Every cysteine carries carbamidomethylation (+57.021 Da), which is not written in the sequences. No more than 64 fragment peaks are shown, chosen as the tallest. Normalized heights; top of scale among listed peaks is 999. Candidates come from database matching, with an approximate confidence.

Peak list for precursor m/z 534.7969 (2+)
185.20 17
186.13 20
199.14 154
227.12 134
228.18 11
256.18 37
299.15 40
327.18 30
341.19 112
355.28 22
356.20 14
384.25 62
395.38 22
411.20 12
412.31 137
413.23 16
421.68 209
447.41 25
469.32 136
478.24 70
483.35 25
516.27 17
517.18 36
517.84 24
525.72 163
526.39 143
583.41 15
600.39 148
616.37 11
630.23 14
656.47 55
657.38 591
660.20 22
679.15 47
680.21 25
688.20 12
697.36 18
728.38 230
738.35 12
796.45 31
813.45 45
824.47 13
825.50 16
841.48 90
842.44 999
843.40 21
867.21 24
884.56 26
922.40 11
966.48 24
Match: LINAGMNVAR[+10.0083] (99%)
Modified residues: a heavy SILAC label on R10
Cleavages seen: 7 of 9
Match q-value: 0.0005
Source protein: Pyruvate kinase (pyk, Q99TG5)
Measured neutral mass: 1067.579 Da
Explained peaks: y1 185.20, a2 199.14, b2 227.12, y2 256.18, b3 341.19, y3 355.28, a4 384.25, b4-NH3 395.38, b4 412.31, b4 13C 413.23, y8++ 421.68, y4 or b5 469.32, y9++ 478.24, prec-H2O++ 525.72, y5 or b6 600.39, y6 657.38, y7 728.38, b8-NH3 796.45, b8 813.45, y8 842.44, y8 13C 843.40, b9 884.56

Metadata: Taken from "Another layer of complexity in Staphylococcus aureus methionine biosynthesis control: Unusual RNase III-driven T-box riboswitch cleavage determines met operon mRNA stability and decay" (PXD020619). The sample is from Staphylococcus aureus subsp. aureus str. Newman. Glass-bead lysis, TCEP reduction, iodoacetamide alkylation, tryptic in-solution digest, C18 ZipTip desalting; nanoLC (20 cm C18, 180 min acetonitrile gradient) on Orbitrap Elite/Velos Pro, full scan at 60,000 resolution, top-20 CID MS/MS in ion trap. Sample conditions: strain: Newman; material: cells; medium: chemically defined medium without methionine; treatment: methionine addition after methionine deprivation; dose: 10 mM methionine. Peptides were generated by digestion with trypsin. Expect fragment mass errors of up to 0.5 m/z.